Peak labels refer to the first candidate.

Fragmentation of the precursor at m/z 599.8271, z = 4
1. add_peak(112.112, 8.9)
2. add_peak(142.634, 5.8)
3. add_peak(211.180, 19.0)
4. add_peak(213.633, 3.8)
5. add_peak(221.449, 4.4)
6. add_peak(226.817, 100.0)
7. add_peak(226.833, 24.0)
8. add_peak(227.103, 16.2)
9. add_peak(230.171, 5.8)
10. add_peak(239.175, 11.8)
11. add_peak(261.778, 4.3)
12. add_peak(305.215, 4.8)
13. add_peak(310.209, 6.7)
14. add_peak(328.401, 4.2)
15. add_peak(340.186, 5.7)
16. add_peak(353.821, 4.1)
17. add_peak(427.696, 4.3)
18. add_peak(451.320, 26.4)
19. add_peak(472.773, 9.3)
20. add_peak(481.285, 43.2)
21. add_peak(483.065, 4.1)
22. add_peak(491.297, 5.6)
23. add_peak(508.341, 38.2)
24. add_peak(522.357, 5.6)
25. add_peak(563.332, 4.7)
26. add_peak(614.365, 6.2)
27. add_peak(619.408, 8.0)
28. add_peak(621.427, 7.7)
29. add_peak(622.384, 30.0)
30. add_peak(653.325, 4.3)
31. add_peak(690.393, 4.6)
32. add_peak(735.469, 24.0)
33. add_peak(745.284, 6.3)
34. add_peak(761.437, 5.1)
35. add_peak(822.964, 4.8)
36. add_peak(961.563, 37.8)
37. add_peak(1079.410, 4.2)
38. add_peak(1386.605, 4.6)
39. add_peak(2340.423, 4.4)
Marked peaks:
* 305.22 = tag ion
* 310.21 = y3++
* 451.32 = y1
* 472.77 = y6-NH3++
* 481.29 = y6++
* 491.30 = b1
* 522.36 = y2
* 619.41 = y3
* 690.39 = b3
* 961.56 = y6
Best candidate: [TMTpro]-WAQENFQLNNLDPAK[TMTpro]
Est. probability: 0.90
PTMs: a TMTpro tag on the N-terminus and a TMTpro tag on K15
Formula: C96[13C]14H168N24[15N]4O31
Monoisotopic mass: 2395.2781 Da
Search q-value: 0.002
Species: Bdellovibrio bacteriovorus
Precursor neutral mass: 2395.279 Da

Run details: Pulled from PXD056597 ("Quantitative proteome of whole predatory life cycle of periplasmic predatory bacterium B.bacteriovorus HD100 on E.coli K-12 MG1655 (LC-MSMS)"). Species of origin: Bdellovibrio bacteriovorus HD100. Sample conditions: strain: HD100 and K-12 MG1655; material: cell pellet; genotype: wild type; medium: Ca/HEPES buffer. Proteolysis: trypsin. These spectra were measured on Orbitrap Fusion Lumos.